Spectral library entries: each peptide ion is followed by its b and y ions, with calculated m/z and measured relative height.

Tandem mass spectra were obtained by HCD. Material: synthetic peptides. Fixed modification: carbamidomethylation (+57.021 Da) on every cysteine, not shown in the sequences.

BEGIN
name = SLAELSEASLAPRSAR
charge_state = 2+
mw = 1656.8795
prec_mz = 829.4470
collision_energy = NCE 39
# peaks
175.119|36.9% y1+ / 201.123|100.0% b2+ / 246.156|5.1% y2+ / 272.160|63.3% b3+ / 333.188|12.0% y3+ / 401.203|36.7% b4+ / 429.251|6.3% y8++ / 464.770|27.5% y9++
514.287|4.3% b5+ / 529.291|5.5% y10++ / 572.807|7.5% y11++ / 586.342|12.0% y5+ / 601.319|3.6% b6+ / 629.349|24.9% y12++ / 657.379|7.3% y6+ / 693.870|8.8% y13++
729.389|14.4% y14++ / 730.362|2.0% b7+ / 770.463|4.8% y7+ / 785.931|3.2% y15++ / 857.495|8.7% y8+ / 928.532|15.4% y9+ / 1057.575|7.8% y10+ / 1144.607|14.8% y11+
1257.691|7.7% y12+ / 1386.734|3.6% y13+ / 1412.738|2.0% b14+ / 1457.771|4.2% y14+
END

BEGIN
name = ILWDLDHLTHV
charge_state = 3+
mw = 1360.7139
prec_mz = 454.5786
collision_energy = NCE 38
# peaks
118.086|11.4% y1+ / 227.175|22.9% b2+ / 255.145|100.0% y2+ / 303.672|13.6% y5++ / 356.193|61.5% y3+ / 361.185|10.8% y6++ / 417.727|6.9% y7++ / 469.277|36.7% y4+
475.241|11.8% y8++ / 568.280|8.6% y9++ / 606.336|43.5% y5+ / 721.363|29.9% y6+ / 834.447|19.0% y7+ / 949.474|40.6% y8+
END

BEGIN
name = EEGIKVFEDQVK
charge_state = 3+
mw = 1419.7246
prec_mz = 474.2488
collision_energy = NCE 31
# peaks
147.113|24.7% y1+ / 246.181|19.6% y2+ / 259.092|5.1% b2+ / 316.114|1.1% b3+ / 374.240|16.7% y3+ / 383.193|40.2% y6++ / 489.267|67.3% y4+ / 496.774|58.6% y8++
553.316|3.3% y9++ / 581.827|33.2% y10++ / 618.309|82.2% y5+ / 646.348|6.6% y11++ / 656.361|4.0% b6+ / 765.378|100.0% y6+ / 864.446|57.9% y7+ / 992.541|13.2% y8+
END